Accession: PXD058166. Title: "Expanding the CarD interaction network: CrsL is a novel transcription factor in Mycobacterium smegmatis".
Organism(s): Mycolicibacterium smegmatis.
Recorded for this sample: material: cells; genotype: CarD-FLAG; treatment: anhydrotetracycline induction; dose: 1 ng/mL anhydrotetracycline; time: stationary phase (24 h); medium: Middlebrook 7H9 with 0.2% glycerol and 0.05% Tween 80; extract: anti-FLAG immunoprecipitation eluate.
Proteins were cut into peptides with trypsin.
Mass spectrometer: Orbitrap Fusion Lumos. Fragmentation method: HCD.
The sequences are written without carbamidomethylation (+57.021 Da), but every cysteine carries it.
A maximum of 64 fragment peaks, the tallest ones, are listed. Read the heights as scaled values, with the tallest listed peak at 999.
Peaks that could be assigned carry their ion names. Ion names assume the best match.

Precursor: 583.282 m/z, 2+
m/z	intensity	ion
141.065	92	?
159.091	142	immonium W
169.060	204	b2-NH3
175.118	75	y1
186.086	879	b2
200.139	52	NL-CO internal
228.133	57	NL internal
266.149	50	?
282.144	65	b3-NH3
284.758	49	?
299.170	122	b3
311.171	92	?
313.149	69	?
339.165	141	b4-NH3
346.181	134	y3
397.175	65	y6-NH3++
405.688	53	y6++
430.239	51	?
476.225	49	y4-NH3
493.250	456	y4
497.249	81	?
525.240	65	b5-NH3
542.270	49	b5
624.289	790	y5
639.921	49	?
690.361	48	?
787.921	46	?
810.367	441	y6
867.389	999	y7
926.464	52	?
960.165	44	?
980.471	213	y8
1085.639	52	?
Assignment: ANLGWMFGNR (99%)
Modifications: none | Molecular formula: C52H76N16O13S | Theoretical neutral mass: 1164.5498 Da | Bonds covered: 7 of 9 | Neutral mass: 1164.549 Da | Stretches of unproven order: A1-N2, G8-N9